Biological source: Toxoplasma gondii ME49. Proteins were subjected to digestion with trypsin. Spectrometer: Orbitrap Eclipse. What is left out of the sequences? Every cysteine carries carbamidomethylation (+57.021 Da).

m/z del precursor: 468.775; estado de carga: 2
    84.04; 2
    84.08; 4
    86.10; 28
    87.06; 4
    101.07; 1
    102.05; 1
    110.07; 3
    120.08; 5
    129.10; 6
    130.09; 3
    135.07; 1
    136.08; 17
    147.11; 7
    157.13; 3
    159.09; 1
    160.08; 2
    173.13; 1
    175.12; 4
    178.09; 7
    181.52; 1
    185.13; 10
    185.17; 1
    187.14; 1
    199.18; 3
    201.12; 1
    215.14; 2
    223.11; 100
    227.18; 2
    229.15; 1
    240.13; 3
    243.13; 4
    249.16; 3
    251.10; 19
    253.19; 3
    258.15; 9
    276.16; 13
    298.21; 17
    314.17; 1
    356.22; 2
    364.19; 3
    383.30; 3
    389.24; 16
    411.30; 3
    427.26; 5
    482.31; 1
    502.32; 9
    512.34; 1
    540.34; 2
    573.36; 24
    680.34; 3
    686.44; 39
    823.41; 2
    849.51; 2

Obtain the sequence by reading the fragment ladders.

Precursor m/z 468.775, charge 2+, neutral mass 935.535 Da.

Starting from water plus a proton (19.018), the y series reads from the C-terminus:
y1 147.11: +128.09 = K
y2 276.16: +129.05 = E
y3 389.24: +113.08 = L/I
y4 502.32: +113.08 = L/I
y5 573.36: +71.04 = A
y6 686.44: +113.08 = L/I
y7 849.51: +163.07 = Y
End of the y ladder to MH+: 87.03 = S

The b series goes from the N-terminus, and its starting value is a proton (1.007):
b2 251.10: +250.09 = a gap that could be S + Y
b3 364.19: +113.09 = L/I

The peptide in the match is SYLAIIEK, at 935.533 Da by calculation. The mass differences alone cannot distinguish L from I.

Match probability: 99%
Assigned peaks: 147.11 (y(1) +K) | 276.16 (y(2) +E) | 389.24 (y(3) +I) | 502.32 (y(4) +I) | 573.36 (y(5) +A) | 686.44 (y(6) +L) | 849.51 (y(7) +Y) | 251.10 (b(2) +SY) | 364.19 (b(3) +L) | 129.10 (y(1)-H2O) | 130.09 (y(1)-NH3) | 258.15 (y(2)-H2O) | 223.11 (a(2)) | 157.13 (int LA-CO) | 185.13 (int LA) | 199.18 (int II-CO) | 215.14 (int IE-CO) | 227.18 (int II) | 243.13 (int IE) | 298.21 (int LAI) | 356.22 (int IIE) | 411.30 (int LAII) | 427.26 (int AIIE) | 84.04 (Imm-E-H2O) | 84.08 (Imm-K-NH3) | 86.10 (Imm-L/I) | 102.05 (Imm-E) | 136.08 (Imm-Y)